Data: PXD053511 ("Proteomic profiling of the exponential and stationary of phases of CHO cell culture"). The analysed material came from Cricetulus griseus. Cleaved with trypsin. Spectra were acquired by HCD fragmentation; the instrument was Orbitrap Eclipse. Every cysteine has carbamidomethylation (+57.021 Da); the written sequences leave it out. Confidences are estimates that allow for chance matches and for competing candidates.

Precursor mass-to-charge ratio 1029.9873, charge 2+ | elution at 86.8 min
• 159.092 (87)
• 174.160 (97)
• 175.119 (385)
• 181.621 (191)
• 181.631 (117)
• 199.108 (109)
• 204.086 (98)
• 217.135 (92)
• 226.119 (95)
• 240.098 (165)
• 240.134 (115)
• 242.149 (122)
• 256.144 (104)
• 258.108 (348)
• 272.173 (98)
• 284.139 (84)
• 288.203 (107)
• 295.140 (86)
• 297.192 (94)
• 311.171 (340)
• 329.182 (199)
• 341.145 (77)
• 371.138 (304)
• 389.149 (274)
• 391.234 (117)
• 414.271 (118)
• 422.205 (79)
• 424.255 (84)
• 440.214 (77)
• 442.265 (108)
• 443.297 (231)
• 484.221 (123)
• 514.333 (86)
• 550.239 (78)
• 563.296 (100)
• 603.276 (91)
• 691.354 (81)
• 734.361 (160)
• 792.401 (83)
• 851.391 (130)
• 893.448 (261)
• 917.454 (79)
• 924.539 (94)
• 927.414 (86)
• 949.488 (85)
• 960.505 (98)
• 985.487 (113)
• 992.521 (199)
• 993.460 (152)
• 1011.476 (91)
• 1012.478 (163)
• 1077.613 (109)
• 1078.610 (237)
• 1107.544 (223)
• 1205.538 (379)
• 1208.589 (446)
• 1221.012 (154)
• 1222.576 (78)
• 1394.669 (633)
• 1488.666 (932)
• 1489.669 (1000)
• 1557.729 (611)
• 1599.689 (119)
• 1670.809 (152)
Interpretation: EQMIYWTDVTTQGSMIR
Conf.: 99%
Modified residues: none
Precursor error: +2.4 ppm
Bonds covered: 13 of 16
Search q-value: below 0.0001
Measured neutral mass: 2057.960 Da
Explained peaks: 1394.67 y12, 1557.73 y13, 1208.59 y11, 175.12 y1, 258.11 b2, 371.14 b3-H2O, 389.15 b3, 893.45 y8, 1107.54 y10, 992.52 y9, 240.10 b2-H2O, 1670.81 y14, 484.22 b4-H2O, 288.20 y2, 563.30 y5, 159.09 W immonium, 792.40 y7, 691.35 y6
Likely co-fragmented peptide: GLSALQPWPDQMAIACGSR [z=2] - 329.18 b4, 442.27 b5, 550.24 y5, 734.36 y7, 993.46 y9, 1205.54 y11, 1488.67 y13